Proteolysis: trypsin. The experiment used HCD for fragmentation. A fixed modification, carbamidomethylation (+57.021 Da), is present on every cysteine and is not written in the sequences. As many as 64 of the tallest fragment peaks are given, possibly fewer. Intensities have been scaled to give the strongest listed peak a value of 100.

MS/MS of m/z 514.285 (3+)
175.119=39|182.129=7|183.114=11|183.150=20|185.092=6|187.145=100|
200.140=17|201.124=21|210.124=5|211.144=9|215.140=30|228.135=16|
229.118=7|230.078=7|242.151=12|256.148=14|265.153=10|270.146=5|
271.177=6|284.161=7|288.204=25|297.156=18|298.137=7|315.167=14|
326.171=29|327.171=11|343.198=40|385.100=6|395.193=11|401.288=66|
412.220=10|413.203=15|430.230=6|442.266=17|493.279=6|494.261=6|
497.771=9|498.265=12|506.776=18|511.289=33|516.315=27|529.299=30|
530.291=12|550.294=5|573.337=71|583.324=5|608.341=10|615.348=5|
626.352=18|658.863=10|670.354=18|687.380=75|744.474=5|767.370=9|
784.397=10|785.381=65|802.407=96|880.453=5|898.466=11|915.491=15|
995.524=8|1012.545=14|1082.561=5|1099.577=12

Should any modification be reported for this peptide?
No, there is none to report.

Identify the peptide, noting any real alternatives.
TLQVSPLDNGDLIR - secure, 99%

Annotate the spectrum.
- 175.12: y1
- 288.20: y2
- 401.29: y3
- 516.32: y4
- 573.34: y5
- 687.38: y6
- 802.41: y7
- 915.49: y8
- 1012.55: y9
- 506.78: y9 2+
- 1099.58: y10
- 550.29: y10 2+
- 215.14: b2
- 343.20: b3
- 442.27: b4
- 529.30: b5
- 626.35: b6
- 271.18: y2-NH3
- 670.35: y6-NH3
- 784.40: y7-H2O
- 785.38: y7-NH3
- 898.47: y8-NH3
- 995.52: y9-NH3
- 497.77: y9-H2O 2+
- 498.27: y9-NH3 2+
- 326.17: b3-NH3
- 511.29: b5-H2O
- 608.34: b6-H2O
- 187.15: a2
- 183.15: int PL-CO
- 185.09: int SP
- 200.14: int QV-CO
- 201.12: int LD-CO
- 211.14: int PL
- 228.14: int QV
- 229.12: int LD
- 230.08: int DN
- 242.15: int LQ
- 284.16: int VSP
- 297.16: int QVS-H2O
- 315.17: int QVS
- 412.22: int QVSP
- 413.20: int SPLD